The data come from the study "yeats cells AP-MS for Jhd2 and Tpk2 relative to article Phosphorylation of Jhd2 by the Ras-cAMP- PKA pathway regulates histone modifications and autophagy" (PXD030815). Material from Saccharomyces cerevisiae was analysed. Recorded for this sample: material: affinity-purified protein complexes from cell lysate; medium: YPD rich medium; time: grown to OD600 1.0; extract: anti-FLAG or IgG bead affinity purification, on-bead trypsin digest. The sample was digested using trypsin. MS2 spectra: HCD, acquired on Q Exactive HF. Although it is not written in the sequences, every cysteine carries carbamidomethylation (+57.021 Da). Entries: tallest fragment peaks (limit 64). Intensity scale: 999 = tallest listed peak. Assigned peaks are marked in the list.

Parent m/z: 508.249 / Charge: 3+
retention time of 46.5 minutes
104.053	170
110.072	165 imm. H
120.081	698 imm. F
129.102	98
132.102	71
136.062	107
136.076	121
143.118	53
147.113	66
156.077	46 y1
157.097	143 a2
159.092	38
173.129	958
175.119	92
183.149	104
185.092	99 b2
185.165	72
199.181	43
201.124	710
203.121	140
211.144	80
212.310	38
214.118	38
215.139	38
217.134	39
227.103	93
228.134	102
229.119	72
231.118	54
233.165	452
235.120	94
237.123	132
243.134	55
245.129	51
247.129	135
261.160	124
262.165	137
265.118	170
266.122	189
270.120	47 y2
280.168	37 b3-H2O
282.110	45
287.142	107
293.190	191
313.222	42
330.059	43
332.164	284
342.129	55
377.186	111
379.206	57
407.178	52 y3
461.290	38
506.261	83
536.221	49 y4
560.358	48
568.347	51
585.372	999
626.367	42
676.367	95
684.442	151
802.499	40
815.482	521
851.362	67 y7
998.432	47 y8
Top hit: SPLGGIFSDIEHNH, probability 80%